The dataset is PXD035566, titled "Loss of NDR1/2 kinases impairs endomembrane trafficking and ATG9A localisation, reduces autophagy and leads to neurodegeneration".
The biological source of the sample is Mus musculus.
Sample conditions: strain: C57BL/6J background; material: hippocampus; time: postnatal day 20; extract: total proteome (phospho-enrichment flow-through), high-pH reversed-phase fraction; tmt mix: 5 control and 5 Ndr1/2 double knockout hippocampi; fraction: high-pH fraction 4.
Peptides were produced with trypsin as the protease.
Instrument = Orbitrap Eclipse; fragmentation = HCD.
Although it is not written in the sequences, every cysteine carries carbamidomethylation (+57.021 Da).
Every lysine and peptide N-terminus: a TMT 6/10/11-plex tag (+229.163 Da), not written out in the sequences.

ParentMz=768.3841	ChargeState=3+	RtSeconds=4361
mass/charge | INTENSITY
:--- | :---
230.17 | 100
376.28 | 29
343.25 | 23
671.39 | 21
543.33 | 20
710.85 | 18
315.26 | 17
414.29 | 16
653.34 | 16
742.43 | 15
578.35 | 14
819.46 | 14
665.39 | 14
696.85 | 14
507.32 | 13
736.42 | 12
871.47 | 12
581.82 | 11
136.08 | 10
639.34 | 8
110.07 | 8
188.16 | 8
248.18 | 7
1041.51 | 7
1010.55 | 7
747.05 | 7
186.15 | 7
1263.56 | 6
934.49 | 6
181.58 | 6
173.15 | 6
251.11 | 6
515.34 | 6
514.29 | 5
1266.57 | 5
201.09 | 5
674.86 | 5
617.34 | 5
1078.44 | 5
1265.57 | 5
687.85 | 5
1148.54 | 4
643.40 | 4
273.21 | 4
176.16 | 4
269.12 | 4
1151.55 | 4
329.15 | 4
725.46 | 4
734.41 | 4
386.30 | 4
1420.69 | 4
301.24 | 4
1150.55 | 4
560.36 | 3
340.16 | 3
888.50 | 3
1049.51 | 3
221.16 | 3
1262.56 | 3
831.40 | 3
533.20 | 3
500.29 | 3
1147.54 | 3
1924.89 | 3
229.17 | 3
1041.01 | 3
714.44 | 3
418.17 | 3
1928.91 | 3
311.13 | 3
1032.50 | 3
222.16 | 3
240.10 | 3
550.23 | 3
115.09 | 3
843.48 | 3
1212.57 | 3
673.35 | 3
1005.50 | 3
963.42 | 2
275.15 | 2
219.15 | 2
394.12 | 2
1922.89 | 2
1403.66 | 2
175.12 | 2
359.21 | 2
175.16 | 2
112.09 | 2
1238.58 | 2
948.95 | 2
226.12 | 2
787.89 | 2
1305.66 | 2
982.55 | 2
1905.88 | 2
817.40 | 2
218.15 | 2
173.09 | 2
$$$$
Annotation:
y1 +K 376.28
y2 +M 507.32
y3 +A 578.35
y4 +S 665.39
y5 +A 736.42
b1 +L 343.25
b2 +A 414.29
b3 +E 543.33
b4 +Q 671.39
b5 +A 742.43
b6 +E 871.47
b7^2 +R 514.29
b9 +YD 1305.66
b9^2 653.34
b10 +D 1420.69
b10^2 710.85
y6-CH4SO 819.46
y7-CH4SO 934.49
y8-CH4SO 1049.51
y9-CH4SO 1212.57
b7-NH3 1010.55
b10-NH3 1403.66
a1 315.26
a2 386.30
a3 515.34
a4 643.40
a5 714.44
a6 843.48
prec-CH4SO^3 747.05
int AE-CO 173.09
int AE 201.09
int AEQ-H2O 311.13
int AEQ 329.15
int YDD 394.12
int RYDD 550.23
imm(R-NH3) 112.09
imm(Y) 136.08
intact tag 230.17
Peptide: LAEQAERYDDM[+15.9949]ASAMK (prob. 0.99)
PTMs: oxidation on M11 | Chemical formula: C91[13C]8H161N23[15N]2O33S2 | Precursor mass error: -1.5 ppm | Matched intensity: 64% | Cleavages seen: 14 of 15 | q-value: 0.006 | Species: Mus musculus | Residues the ladder does not order: Y8-D9